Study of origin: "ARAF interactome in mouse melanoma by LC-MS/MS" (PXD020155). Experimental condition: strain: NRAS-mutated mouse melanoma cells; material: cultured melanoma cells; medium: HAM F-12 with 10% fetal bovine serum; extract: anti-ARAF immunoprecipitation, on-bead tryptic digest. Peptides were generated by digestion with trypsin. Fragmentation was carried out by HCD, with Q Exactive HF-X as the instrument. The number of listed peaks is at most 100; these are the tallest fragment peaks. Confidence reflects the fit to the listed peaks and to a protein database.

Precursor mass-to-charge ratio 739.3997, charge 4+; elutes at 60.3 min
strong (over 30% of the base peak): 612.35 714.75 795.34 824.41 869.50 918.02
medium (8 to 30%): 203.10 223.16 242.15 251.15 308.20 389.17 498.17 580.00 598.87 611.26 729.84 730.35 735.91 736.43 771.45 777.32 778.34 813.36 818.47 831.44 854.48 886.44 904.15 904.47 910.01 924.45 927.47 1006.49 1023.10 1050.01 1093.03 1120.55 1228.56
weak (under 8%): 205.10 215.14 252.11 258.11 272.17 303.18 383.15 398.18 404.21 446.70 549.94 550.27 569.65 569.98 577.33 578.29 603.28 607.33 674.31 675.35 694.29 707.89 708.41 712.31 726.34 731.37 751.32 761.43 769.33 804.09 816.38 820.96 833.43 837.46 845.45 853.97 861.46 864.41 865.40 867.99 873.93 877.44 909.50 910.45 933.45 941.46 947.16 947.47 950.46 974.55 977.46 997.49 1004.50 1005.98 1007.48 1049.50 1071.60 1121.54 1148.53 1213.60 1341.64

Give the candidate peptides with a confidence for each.
NHMDITTPPLPPVAPEVLRVAEHRHK
Conf.: 99%

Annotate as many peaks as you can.
577.33: y4, 735.91: y12^2+, 771.45: y13^2+, 820.96: y14^2+, 869.50: y15^2+, 580.00: y15^3+, 918.02: y16^2+, 612.35: y16^3+, 974.55: y17^2+, 1023.10: y18^2+, 1071.60: y19^2+, 714.75: y19^3+, 252.11: b2, 383.15: b3, 498.17: b4, 611.26: b5, 712.31: b6, 813.36: b7, 1120.55: b10, 909.50: y16-NH3^2+, 694.29: b6-H2O, 795.34: b7-H2O, 398.18: b7-H2O^2+, 446.70: b8-H2O^2+, 203.10: internal-TT, 215.14: internal-IT, 308.20: internal-PPL

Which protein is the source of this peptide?
Constitutive coactivator of PPAR-gamma-like protein 1 (FAM120A, Q6A0A9), residues 537 to 562.